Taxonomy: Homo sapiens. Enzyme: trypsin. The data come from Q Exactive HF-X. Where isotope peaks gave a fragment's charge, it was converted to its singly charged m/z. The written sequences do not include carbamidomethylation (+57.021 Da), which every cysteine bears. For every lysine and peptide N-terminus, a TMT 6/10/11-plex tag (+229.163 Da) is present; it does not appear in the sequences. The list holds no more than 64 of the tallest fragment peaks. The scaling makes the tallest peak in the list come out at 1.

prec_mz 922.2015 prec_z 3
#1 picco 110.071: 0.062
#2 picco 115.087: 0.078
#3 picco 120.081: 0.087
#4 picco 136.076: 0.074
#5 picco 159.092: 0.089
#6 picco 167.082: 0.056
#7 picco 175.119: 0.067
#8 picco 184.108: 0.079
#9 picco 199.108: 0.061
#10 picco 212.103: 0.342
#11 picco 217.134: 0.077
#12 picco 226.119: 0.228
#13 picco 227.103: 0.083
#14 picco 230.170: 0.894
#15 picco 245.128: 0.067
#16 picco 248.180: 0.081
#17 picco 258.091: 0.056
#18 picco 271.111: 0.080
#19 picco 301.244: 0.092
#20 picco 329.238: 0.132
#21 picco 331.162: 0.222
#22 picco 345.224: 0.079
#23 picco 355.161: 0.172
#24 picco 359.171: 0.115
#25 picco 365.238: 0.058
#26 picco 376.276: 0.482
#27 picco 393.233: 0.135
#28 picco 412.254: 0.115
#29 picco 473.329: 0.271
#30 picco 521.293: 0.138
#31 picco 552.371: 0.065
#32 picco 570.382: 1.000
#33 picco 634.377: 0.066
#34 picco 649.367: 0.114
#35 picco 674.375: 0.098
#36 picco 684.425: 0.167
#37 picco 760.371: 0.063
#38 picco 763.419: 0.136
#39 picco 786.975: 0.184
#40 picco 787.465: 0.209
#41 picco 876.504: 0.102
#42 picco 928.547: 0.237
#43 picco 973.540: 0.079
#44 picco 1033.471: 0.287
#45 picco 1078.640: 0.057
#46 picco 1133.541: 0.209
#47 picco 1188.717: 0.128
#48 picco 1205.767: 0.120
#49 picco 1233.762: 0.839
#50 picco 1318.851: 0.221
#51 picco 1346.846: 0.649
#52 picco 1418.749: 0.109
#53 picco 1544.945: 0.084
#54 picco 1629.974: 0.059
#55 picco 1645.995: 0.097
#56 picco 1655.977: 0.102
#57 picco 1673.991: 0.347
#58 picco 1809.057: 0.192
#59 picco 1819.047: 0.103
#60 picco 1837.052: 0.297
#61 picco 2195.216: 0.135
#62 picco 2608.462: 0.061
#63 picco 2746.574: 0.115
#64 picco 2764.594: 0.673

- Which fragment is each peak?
  y1 at 376.276 | y2 at 473.329 | y3 at 570.382 | y4 at 684.425 | y6 at 928.547 | y10 at 1418.749 | b1 at 393.233 | b2 at 521.293 | b3 at 634.377 | b4 at 763.419 | b5 at 876.504 | b6 at 1233.762 | b7 at 1346.846 | b9^2+ at 786.975 | b10 at 1673.991 | b11 at 1837.052 | b14 at 2195.216 | y3-H2O at 552.371 | b10-H2O at 1655.977 | b11-H2O at 1819.047 | a1 at 365.238 | a6 at 1205.767 | a7 at 1318.851 | a10 at 1645.995 | a11 at 1809.057 | prec at 2764.594 | int NP-CO at 184.108 | int PE-CO at 199.108 | int NP at 212.103 | int PF-CO at 217.134 | int PE at 227.103 | int PF at 245.128 | int PFN at 359.171 | immonium F at 120.081 | immonium Y at 136.076 | intact tag at 230.170

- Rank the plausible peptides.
  YQLEIKIPETYPFNPPK (high)

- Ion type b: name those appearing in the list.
  b1, b2, b3, b4, b5, b6, b7, b9, b10, b11 and b14.